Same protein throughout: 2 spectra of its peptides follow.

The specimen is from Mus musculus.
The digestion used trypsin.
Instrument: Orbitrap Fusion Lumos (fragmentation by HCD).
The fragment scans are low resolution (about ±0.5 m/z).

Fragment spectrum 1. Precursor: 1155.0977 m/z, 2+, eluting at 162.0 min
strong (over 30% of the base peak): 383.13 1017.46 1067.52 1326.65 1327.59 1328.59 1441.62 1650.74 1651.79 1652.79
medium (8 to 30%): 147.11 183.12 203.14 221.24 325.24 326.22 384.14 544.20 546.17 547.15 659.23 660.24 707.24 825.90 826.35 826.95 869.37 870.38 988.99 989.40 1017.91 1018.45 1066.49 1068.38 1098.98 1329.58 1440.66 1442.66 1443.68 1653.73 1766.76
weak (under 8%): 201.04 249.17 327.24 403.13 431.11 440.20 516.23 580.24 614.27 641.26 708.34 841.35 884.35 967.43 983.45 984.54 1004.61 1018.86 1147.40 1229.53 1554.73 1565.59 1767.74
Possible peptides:
* IYGPLDPINPYPEFLELYR, 0.99
Peak annotations:
249.17  a2
403.13  a4
431.11  b4
516.23  a5
544.20  b5
580.24  y4
641.26  b6-H2O
659.23  b6
826.35  y13(2+)
841.35  a8
869.37  b8
870.38  b8 13C
983.45  b9
988.99  y16(2+)
1017.46  y17(2+)
1066.49  y8
1098.98  y18(2+)
1229.53  y9
1326.65  y10
1440.66  y11
1650.74  y13

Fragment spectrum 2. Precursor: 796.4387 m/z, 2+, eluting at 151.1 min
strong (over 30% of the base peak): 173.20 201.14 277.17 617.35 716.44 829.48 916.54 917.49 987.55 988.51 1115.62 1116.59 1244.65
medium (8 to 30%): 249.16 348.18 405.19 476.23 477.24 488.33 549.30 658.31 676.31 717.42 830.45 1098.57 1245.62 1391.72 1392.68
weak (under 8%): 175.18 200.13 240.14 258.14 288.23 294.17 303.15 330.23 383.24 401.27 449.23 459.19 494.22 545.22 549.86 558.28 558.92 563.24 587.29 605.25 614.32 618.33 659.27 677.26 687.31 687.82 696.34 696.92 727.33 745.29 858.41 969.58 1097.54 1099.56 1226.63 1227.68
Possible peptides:
* SIFEQASIVESLLR, 0.99
Peak annotations:
173.20  a2
175.18  y1
201.14  b2
288.23  y2
330.23  b3-H2O
348.18  b3
383.24  y3-H2O
401.27  y3
449.23  a4
459.19  b4-H2O
477.24  b4
488.33  y4
494.22  y9(2+)
549.30  y10-H2O(2+)
558.28  y10(2+)
587.29  b5-H2O
605.25  b5
617.35  y5
618.33  y5 13C
658.31  b6-H2O
676.31  b6
677.26  b6 13C
696.34  y12(2+)
716.44  y6
717.42  y6 13C
745.29  b7-H2O
829.48  y7
830.45  y7 13C
858.41  b8-H2O
916.54  y8
917.49  y8 13C
969.58  y9-H2O
987.55  y9
988.51  y9 13C
1097.54  y10-H2O
1098.57  y10-NH3
1099.56  y10-NH3 13C
1115.62  y10
1116.59  y10 13C
1226.63  y11-H2O
1244.65  y11
1245.62  y11 13C
1391.72  y12
1392.68  y12 13C

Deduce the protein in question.
Mesoderm-specific transcript protein (Mest, Q07646).

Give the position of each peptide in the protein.
SIFEQASIVESLLR (119-132), IYGPLDPINPYPEFLELYR (279-297).

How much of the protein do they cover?
The coverage comes to 33 of 335 residues, or 10%.